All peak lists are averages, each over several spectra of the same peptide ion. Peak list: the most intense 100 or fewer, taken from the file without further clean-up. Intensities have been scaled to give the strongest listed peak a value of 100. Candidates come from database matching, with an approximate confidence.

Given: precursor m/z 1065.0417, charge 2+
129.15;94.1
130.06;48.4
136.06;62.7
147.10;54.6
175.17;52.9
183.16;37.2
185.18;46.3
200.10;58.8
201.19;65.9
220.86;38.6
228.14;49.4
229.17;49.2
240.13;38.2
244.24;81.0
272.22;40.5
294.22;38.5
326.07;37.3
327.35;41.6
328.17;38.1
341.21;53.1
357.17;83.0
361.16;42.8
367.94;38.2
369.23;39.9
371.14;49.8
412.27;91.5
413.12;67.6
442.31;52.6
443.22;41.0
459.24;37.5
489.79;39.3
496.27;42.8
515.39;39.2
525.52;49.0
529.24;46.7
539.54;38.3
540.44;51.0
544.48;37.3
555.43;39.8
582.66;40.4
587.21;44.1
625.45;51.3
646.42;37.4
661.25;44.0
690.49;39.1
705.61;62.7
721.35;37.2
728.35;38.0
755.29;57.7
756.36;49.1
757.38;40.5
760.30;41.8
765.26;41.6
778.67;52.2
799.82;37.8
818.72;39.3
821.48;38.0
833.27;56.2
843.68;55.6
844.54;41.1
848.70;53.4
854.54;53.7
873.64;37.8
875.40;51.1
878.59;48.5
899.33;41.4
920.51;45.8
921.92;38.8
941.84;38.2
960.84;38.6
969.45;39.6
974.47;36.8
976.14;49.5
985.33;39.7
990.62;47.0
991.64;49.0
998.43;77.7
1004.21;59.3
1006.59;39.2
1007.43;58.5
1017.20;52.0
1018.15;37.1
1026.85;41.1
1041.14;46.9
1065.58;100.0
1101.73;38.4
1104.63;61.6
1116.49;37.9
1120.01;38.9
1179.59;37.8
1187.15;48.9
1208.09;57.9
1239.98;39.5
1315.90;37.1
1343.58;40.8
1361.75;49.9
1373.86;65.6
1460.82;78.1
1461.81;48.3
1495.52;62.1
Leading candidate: VGAEIQASGEAVYVDDIPAPK, probability 65%; or AGVEIQASGEAVYVDDIPAPK, probability 20%
Ions assigned for the leading candidate:
ion	m/z
a2 or y1-H2O	129.15
y4	412.27
b4	357.17
y2	244.24
y14	1460.82
y13	1373.86
immonium Y	136.06
a3	200.10
y7	755.29
y1	147.10
y8	854.54
b3	228.14
y5	525.52
y14 isotope	1461.81
y10	1116.49

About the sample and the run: Taxonomy: Zea mays. These are HCD spectra. Fragment m/z values are accurate only to about 0.5.